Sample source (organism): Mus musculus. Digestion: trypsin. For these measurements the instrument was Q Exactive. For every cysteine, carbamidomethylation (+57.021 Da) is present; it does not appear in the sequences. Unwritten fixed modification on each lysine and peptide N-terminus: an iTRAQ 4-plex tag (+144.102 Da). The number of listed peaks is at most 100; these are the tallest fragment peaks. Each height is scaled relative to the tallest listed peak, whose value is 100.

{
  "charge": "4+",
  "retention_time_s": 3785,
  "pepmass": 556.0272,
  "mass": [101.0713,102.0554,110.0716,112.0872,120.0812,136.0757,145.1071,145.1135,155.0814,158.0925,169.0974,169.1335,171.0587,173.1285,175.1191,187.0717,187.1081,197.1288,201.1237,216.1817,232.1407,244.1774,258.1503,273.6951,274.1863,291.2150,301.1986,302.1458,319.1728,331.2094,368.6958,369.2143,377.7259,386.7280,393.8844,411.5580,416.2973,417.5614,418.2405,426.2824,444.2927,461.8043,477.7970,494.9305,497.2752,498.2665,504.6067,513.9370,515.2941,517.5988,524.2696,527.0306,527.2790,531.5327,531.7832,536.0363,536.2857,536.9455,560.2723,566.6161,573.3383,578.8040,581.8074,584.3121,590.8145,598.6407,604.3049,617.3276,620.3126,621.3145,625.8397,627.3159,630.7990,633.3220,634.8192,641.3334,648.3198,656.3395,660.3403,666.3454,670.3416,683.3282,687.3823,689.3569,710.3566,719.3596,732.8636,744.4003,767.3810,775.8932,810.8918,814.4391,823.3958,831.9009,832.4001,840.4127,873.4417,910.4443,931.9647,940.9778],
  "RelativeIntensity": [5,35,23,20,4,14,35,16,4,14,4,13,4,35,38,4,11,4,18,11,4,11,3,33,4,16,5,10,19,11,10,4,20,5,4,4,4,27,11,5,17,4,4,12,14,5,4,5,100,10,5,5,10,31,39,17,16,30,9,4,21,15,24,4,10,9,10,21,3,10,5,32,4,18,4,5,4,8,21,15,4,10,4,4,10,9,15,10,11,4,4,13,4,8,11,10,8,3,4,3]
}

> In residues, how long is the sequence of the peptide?
Number of residues: 19.

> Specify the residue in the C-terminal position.
R, that is, arginine.

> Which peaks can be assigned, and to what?
y1 = 175.12; y2 = 232.14; y3 = 319.17; y4 = 418.24; y5 = 515.29; y5++ = 258.15; b1 = 244.18; b2 = 331.21; b3 = 444.29; b4 = 573.34; b5 = 687.38; b6 = 744.40; b7 = 873.44; b12+++ = 494.93; b13+++ = 513.94; y1-NH3 = 158.09; y3-NH3 = 302.15; y5-NH3 = 498.27; y6-H3PO4 = 584.31; y7-H3PO4 = 641.33; y11-NH3++ = 630.80; y12-H3PO4++ = 625.84; y15-H3PO4++ = 775.89; y16-H3PO4++ = 840.41; b3-H2O = 426.28; a1 = 216.18; a3 = 416.30; prec-H3PO4++++ = 531.53; immonium E = 102.06; immonium R-NH3 = 112.09; prec-H3PO4++++ isotope = 531.78

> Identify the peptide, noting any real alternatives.
1) VSLENGEAPRERGS[+79.9663]PVSGR [very strong]